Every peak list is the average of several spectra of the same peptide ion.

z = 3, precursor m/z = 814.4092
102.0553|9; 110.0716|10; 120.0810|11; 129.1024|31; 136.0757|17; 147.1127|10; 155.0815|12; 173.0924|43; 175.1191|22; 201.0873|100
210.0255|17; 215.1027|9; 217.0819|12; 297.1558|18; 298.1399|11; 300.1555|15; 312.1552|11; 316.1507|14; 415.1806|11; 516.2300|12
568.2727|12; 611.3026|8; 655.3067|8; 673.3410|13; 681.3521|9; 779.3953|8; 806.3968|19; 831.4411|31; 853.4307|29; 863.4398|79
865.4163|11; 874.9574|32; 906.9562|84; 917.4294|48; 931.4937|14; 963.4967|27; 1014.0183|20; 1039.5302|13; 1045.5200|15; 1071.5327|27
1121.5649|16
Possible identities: {"AEVDTLSPAQAAELKPM[+15.9949]PQSWR": "99%"}
PTMs: oxidation on M17; Molecular formula: C106H169N29O35S; Intensity explained: 82%; Bonds covered: 11 of 21; Protein: Lipoprotein NlpE (nlpE, P40710); Protein's organism: Escherichia coli
Labelled peaks: 201.0873 -> b2 | 906.9562 -> y16++ | 863.4398 -> y15++ | 917.4294 -> y7 | 173.0924 -> a2 | 874.9574 -> y16-CH4SO++ | 831.4411 -> y15-CH4SO++ | 853.4307 -> y7-CH4SO | 1071.5327 -> y19++ | 963.4967 -> y17++ | 175.1191 -> y1 | 1014.0183 -> y18++ | 806.3968 -> y14-NH3++ | 297.1558 -> PAQ internal | 1045.5200 -> y8 | 300.1555 -> b3 | 931.4937 -> y17-CH4SO++ | 316.1507 -> VDT internal | 1039.5302 -> y19-CH4SO++ | 673.3410 -> y5 | 217.0819 -> DT internal | 568.2727 -> PAQAAE internal | 516.2300 -> b5 | 298.1399 -> VDT-H2O internal | 415.1806 -> b4 | 102.0553 -> E immonium | 215.1027 -> VD internal | 611.3026 -> b6-H2O | 779.3953 -> y13++

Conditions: In terms of species, the sample is from Escherichia coli. Ion dissociation was performed by HCD.